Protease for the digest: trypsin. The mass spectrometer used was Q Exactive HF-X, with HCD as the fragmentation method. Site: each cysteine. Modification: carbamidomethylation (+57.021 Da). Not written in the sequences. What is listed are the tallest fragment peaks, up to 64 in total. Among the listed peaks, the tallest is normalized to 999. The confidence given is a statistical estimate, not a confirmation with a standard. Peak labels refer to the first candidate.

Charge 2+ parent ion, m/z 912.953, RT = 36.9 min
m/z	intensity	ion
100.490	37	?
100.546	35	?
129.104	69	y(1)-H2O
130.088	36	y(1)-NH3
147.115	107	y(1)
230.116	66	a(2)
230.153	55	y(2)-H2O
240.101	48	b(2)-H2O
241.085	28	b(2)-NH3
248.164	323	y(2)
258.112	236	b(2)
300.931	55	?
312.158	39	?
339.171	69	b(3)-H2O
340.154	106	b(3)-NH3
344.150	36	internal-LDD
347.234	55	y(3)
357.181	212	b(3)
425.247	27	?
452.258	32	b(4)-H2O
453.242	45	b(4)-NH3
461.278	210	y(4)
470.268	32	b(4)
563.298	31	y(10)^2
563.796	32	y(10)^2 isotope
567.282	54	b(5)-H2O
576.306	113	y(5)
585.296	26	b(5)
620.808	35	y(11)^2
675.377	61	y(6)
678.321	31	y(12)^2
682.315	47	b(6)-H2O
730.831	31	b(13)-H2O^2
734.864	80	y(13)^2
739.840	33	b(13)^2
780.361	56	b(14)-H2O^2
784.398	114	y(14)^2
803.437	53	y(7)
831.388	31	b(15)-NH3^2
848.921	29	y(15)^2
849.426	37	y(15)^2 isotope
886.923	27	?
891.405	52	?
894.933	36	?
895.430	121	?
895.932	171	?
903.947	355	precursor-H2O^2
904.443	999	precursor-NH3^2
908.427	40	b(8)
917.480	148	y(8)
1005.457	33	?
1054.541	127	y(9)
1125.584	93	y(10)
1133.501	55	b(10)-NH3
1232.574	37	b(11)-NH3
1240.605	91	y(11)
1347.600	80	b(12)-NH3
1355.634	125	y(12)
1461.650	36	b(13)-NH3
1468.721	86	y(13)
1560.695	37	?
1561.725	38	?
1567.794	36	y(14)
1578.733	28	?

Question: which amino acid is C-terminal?
K = lysine.

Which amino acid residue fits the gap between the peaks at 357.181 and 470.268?
Gap of 113.087 observed, consistent with residue mass 113.084 for leucine or isoleucine (L/I).

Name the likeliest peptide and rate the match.
1. QEVLDDAHNQVDNVTK	99%

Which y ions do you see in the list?
y1, y2, y3, y4, y5, y6, y7, y8, y9, y10, y11, y12, y13, y14 and y15.

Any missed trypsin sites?
There are none.

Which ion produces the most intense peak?
The peak at m/z 904.443 is the ion precursor-NH3^2, which here means the whole peptide after loss of ammonia.

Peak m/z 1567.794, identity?
The ion y(14) accounts for m/z 1567.794: the last 14 residues (VLDDAHNQVDNVTK), charge 1+.